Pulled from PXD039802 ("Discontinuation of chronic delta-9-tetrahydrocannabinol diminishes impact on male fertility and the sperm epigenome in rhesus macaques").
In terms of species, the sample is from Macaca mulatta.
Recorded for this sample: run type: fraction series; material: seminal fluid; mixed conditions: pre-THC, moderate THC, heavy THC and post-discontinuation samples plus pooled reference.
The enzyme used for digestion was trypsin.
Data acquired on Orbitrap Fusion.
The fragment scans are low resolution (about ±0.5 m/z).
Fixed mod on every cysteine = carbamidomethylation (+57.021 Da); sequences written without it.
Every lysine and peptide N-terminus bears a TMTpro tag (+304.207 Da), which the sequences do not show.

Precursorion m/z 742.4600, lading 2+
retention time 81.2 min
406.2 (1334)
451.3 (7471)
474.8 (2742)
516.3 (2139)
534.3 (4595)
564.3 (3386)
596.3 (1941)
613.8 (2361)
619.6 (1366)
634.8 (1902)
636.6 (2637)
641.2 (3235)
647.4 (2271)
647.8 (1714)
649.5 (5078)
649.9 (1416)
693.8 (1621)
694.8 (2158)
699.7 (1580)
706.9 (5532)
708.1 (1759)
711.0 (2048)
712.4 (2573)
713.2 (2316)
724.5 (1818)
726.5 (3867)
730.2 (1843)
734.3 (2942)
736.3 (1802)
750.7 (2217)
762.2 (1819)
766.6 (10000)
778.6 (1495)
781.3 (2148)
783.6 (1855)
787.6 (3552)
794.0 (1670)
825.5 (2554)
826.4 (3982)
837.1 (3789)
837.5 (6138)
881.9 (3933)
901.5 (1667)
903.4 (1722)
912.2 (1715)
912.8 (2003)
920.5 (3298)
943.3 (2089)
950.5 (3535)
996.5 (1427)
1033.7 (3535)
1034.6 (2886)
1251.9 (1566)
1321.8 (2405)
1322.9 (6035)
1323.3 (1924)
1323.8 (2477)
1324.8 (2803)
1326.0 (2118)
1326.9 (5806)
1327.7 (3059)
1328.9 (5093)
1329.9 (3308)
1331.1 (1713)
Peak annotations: 451.3 y1, 837.5 y4, 534.3 b2, 950.5 y5, 1033.7 b6, 564.3 y2, 920.5 b5, 1034.6 b6 iso1, 647.4 b3, 516.3 b2-18, 903.4 b5-17, 406.2 b1
First choice: TQLSWLK (confidence 99%)
Modified residues: only the fixed ones | Chemical formula: C57[13C]14H116N12[15N]4O17 | Calculated monoisotopic mass: 1482.9055 Da | Intensity explained: 23% | Cleavages seen: 5 of 6 | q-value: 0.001 | Measured neutral mass: 1482.905 Da | Order not fixed by the main ion series: S4-W5